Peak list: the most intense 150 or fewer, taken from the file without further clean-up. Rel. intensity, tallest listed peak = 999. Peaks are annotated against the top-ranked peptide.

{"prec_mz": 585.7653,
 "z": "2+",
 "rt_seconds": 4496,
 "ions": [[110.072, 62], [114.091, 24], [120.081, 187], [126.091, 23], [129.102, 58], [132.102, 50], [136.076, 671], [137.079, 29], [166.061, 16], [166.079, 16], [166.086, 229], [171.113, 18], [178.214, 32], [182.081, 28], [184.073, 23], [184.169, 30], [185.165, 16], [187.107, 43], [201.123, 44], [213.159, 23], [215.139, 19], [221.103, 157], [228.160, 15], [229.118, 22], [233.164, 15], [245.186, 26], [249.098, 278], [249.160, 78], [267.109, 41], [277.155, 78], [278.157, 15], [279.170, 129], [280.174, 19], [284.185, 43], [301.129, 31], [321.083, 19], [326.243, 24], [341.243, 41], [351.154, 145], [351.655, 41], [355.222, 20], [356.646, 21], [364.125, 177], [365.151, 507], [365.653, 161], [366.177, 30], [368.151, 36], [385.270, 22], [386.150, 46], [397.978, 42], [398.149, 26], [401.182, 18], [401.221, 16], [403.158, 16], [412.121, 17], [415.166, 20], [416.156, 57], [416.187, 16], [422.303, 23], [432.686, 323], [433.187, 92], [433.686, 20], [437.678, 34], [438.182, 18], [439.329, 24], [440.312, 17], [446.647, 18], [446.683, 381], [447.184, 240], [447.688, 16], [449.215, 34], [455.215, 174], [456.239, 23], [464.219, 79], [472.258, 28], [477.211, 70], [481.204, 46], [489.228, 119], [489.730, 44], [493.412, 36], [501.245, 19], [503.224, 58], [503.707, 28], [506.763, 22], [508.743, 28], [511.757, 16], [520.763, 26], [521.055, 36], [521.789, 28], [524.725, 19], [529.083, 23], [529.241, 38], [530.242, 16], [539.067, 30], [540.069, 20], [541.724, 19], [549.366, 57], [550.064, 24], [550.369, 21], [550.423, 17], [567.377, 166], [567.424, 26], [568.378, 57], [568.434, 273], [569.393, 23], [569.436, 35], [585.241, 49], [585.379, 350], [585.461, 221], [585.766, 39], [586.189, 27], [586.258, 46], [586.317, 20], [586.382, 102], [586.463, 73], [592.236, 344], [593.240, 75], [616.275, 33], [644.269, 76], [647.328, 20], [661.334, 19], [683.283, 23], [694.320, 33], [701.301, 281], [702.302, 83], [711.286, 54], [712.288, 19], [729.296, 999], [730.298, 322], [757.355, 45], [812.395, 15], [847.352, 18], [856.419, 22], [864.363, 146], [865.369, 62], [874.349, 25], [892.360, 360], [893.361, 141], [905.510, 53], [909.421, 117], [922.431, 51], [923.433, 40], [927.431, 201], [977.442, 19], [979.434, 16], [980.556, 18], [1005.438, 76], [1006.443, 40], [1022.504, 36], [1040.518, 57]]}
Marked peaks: b6 (729.296); immonium Y (136.076); b6++ (365.151); b7++ (446.683); b7 (892.360); b5 (592.236); b6 M+1 (730.298); a6 (701.301); b2 (249.098); b7++ M+1 (447.184); y1 (166.086); immonium F (120.081); b3 (364.125); b6++ M+1 (365.653); a2 (221.103); a7 (864.363); b7 M+1 (893.361); y2 (279.170); a6 M+1 (702.302); YL-CO internal (249.160); YL internal (277.155); b8 (1005.438); b5 M+1 (593.240); b4 (477.211); immonium H (110.072); a7 M+1 (865.369); b8++ (503.224); DHY internal (416.156); b6-H2O (711.286); y7 (922.431); HDLD internal (481.204); DL-CO internal (201.123); y7 M+1 (923.433); b8 M+1 (1006.443); precursor++ (585.766); LDHY internal (529.241); b7-H2O++ (437.678); a4 (449.215); y5 (694.320); HY internal (301.129); HDL internal (366.177); immonium Y M+1 (137.079); b7-H2O (874.349); DL internal (229.118); b6-H2O M+1 (712.288); a8 (977.442); y2 M+1 (280.174); b7-H2O++ M+1 (438.182); LDHY internal M+1 (530.242); b7++ M+2 (447.688); YL internal M+1 (278.157)
Matches:
1. [Gln->pyro-Glu]-QHDLDHYLF (99%)
PTMs: cyclisation to pyroglutamate on the N-terminus
Formula: C55H71N13O16
Calculated mass: 1169.5142 Da
Precursor mass error: +1.6 ppm
Cleavages seen: 7 of 8
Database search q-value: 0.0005
Protein match: G-protein coupled receptor 65 (GPR65, Q8IYL9)
Residues: 9-17
Protein's organism: Homo sapiens

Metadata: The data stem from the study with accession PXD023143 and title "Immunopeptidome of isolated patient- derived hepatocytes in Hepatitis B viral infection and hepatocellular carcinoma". The biological source of the sample is Homo sapiens. These are peptides measured without any protease digest. The fragmentation method was HCD, and the measurements were made on Orbitrap Fusion Lumos.